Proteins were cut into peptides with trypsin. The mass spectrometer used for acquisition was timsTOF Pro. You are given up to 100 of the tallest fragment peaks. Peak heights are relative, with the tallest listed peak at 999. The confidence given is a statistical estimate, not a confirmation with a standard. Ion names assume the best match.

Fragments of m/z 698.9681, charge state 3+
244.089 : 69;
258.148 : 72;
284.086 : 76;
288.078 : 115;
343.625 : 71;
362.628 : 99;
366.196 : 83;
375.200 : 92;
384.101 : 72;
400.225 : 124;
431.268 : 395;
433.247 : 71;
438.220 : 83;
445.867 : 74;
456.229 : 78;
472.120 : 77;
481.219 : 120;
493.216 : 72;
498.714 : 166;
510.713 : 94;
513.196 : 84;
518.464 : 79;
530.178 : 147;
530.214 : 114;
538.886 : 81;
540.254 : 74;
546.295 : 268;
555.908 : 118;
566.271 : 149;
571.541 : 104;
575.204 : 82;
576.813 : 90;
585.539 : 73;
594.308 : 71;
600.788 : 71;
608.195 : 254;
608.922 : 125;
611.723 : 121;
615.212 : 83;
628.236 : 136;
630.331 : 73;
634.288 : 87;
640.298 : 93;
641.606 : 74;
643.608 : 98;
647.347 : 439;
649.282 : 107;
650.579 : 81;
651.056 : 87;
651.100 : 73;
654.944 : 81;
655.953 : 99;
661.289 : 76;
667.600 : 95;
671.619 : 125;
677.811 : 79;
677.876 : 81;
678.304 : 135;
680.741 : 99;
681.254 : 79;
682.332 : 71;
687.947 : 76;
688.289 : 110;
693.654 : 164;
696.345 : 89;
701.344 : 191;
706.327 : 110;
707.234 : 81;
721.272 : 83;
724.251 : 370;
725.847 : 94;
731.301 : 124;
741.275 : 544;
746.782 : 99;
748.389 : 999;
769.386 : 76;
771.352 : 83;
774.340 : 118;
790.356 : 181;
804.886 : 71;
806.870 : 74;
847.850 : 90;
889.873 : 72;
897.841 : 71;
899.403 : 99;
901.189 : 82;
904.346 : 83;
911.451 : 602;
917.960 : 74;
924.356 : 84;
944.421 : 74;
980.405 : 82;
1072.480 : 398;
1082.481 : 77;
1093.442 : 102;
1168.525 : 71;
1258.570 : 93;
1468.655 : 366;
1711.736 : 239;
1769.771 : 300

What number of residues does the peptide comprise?
It contains 19 residues.

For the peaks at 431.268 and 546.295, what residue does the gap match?
Difference 115.027, in line with aspartate (D) (residue mass 115.027).

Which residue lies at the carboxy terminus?
R, arginine.

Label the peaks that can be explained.
* 431.268 = y4
* 546.295 = y5
* 647.347 = y6
* 748.389 = y7
* 911.451 = y8
* 456.229 = y8++
* 677.811 = y11++
* 706.327 = y12++
* 1468.655 = y13
* 1711.736 = y15
* 741.275 = b8
* 724.251 = b8-NH3
* 244.089 = int. DAG
* 288.078 = int. DGD

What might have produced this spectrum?
NPDGDQGGPWC[+57.0215]YTTDAGKR
Assignment confidence: 0.99

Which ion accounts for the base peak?
The peak at m/z 748.389 is y7: the last 7 residues (TTDAGKR), charge 1+.